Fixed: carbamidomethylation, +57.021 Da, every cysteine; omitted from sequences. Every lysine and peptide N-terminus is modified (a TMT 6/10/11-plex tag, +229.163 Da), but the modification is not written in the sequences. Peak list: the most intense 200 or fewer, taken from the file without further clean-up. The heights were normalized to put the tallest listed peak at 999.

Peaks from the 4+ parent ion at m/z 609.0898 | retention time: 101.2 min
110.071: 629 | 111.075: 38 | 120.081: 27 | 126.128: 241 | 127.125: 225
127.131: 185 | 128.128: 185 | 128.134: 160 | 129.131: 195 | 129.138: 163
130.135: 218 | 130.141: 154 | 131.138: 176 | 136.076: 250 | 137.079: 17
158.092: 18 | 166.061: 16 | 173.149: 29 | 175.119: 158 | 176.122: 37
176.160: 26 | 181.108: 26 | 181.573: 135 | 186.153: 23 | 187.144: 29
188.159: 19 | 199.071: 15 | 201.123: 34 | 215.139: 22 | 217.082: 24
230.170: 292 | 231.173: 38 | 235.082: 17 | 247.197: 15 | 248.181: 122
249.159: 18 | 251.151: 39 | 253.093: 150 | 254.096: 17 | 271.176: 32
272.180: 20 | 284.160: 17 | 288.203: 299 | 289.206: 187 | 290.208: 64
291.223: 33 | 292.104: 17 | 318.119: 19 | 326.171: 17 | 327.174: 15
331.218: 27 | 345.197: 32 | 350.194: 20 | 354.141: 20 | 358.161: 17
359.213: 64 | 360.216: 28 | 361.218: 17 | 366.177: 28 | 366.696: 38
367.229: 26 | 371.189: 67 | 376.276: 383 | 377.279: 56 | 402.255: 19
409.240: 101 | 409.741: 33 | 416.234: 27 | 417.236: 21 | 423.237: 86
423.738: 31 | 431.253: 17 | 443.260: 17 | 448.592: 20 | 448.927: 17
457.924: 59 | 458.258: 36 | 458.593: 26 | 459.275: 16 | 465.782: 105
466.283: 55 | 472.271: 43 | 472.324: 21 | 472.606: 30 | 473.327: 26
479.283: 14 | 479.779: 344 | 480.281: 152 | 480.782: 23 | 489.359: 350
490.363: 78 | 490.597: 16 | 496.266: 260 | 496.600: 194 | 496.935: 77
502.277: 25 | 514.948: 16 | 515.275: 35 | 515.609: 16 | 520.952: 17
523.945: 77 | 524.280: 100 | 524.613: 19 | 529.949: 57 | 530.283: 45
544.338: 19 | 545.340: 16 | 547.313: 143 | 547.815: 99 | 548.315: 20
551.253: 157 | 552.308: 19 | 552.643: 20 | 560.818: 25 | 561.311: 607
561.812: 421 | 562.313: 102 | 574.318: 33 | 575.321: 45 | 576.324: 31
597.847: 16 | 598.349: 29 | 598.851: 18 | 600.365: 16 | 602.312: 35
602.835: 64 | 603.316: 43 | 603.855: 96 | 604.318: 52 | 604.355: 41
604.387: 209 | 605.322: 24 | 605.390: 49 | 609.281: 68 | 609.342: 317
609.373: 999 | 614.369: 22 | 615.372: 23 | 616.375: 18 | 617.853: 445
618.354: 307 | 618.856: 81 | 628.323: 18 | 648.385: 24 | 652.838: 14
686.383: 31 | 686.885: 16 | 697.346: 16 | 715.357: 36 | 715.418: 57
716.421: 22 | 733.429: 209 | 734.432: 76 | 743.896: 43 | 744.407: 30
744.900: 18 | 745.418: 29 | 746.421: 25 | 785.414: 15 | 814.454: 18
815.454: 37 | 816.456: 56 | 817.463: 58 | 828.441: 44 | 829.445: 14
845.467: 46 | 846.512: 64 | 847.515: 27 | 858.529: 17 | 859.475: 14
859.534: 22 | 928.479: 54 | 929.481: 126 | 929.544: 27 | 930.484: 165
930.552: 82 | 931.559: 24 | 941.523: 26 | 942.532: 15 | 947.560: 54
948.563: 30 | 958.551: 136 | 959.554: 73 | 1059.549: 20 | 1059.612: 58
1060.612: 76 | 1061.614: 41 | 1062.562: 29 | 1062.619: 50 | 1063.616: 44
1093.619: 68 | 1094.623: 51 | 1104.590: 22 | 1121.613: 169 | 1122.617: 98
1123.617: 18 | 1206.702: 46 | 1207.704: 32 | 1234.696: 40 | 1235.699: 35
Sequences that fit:
1. DRSGSLLYLHDTLEDIK (99%)
PTMs: only the fixed ones
Monoisotopic mass: 2432.3317 Da
Precursor error: -0.7 ppm
Share of listed intensity explained: 62%
Bond coverage: 14 of 16
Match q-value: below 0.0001
Measured neutral mass: 2432.330 Da
Peaks accounted for:
* 110.071 = imm(H)
* 111.075 = imm(H) 13C
* 126.128 = tag reporter
* 127.125 = tag reporter
* 127.131 = tag reporter
* 128.128 = tag reporter
* 128.134 = tag reporter
* 129.131 = tag reporter
* 129.138 = tag reporter
* 130.135 = tag reporter
* 130.141 = tag reporter
* 131.138 = tag reporter
* 136.076 = imm(Y)
* 137.079 = imm(Y) 13C
* 187.144 = internal TL-CO
* 199.071 = internal DT-H2O
* 201.123 = internal SL
* 215.139 = internal TL
* 217.082 = internal DT
* 230.170 = tag ion
* 231.173 = tag ion 13C
* 251.151 = b2^2
* 253.093 = internal HD
* 254.096 = internal HD 13C
* 345.197 = b1
* 354.141 = internal HDT
* 358.161 = internal LED
* 366.177 = internal LHD
* 366.696 = b5^2
* 376.276 = y1
* 377.279 = y1 13C
* 423.237 = b6^2
* 423.738 = b6^2 13C
* 457.924 = b10^3
* 458.258 = b10^3 13C
* 458.593 = b10^3 13C2
* 479.779 = b7^2
* 480.281 = b7^2 13C
* 480.782 = b7^2 13C2
* 489.359 = y2
* 490.363 = y2 13C
* 496.266 = b11^3
* 496.600 = b11^3 13C
* 496.935 = b11^3 13C2
* 529.949 = b12^3
* 530.283 = b12^3 13C
* 552.308 = b8-H2O^2
* 561.311 = b8^2
* 561.812 = b8^2 13C
* 562.313 = b8^2 13C2
* 604.387 = y3
* 605.390 = y3 13C
* 617.853 = b9^2
* 618.354 = b9^2 13C
* 618.856 = b9^2 13C2
* 628.323 = b4-NH3
* 686.383 = b10^2
* 686.885 = b10^2 13C
* 715.357 = b5-NH3
* 715.418 = y4-H2O
* 716.421 = y4-H2O 13C
* 733.429 = y4
* 734.432 = y4 13C
* 743.896 = b11^2
* 785.414 = b12-H2O^2
* 828.441 = b6-NH3
* 829.445 = b6-NH3 13C
* 845.467 = b6
* 846.512 = y5
* 847.515 = y5 13C
* 929.544 = y6-H2O
* 930.552 = a7
* 931.559 = a7 13C
* 941.523 = b7-NH3
* 942.532 = b7-NH3 13C
* 947.560 = y6
* 948.563 = y6 13C
* 958.551 = b7
* 959.554 = b7 13C
* 1093.619 = a8
* 1094.623 = a8 13C
* 1104.590 = b8-NH3
* 1121.613 = b8
* 1122.617 = b8 13C
* 1123.617 = b8 13C2
* 1206.702 = a9
* 1207.704 = a9 13C
* 1234.696 = b9
* 1235.699 = b9 13C

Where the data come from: Organism(s): Mus musculus. Sample details: strain: C57BL/6J background; material: hippocampus; time: postnatal day 20; extract: total proteome (phospho-enrichment flow-through), high-pH reversed-phase fraction; tmt mix: 5 control and 5 Ndr1/2 double knockout hippocampi; fraction: high-pH fraction 4. Peptides were produced with trypsin as the protease. How were the spectra acquired? On Orbitrap Eclipse, using HCD.